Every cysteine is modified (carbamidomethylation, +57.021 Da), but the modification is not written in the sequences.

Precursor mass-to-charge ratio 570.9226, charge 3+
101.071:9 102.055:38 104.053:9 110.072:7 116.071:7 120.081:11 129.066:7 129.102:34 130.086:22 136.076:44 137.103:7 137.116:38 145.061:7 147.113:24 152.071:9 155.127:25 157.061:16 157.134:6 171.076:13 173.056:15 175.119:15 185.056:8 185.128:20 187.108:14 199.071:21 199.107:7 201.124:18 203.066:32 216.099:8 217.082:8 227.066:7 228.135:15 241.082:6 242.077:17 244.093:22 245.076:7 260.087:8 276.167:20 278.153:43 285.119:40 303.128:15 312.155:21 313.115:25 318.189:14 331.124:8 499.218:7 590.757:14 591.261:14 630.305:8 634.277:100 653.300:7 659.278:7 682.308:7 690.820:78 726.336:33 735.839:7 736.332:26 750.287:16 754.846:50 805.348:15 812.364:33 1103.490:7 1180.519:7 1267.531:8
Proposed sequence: SN(deam)GALSTEEREEEMK
Probability correct: 99%
Competing matches: n/a
Mods: deamidation on N2
Elemental formula: C67H111N19O31S
Monoisotopic mass: 1709.7414 Da
Backbone bonds with an ion: 8 of 14
Source protein: ELKS/Rab6-interacting/CAST family member 1 (ERC1, Q8IUD2)
Location: 410-424
Taxon: Homo sapiens
Residues whose order the peaks leave open: T7-E13
What each peak is: {"101.07": "int. GA-28", "102.06": "imm(E)", "104.05": "imm(M)", "129.07": "int. GA", "129.10": "y_1-18", "130.09": "y_1-17", "145.06": "int. N(deam)G-28", "147.11": "y_1", "157.13": "int. AL-28", "173.06": "int. N(deam)G", "185.06": "b_2-18", "185.13": "int. AL", "201.12": "int. LS", "203.07": "b_2", "242.08": "b_3-18", "244.09": "int. N(deam)GA", "260.09": "b_3", "278.15": "y_2", "303.13": "a_4", "313.12": "b_4-18", "331.12": "b_4", "590.76": "y_9^2+", "591.26": "y_9^2+ isotope", "634.28": "y_10^2+", "682.31": "y_11-17^2+", "690.82": "y_11^2+", "726.34": "y_12^2+", "754.85": "y_13^2+", "812.36": "y_14^2+", "1180.52": "y_9", "1267.53": "y_10"}

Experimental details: The sample is from Homo sapiens. Sample details: material: formalin-fixed paraffin-embedded tumor tissue; clinical group: diffuse large B-cell lymphoma; mixed: patient tumor and super-SILAC cell line standard; extract: tryptic peptides, strong anion exchange fractionation. Digestion protease: trypsin. The technique used to fragment the peptides was HCD.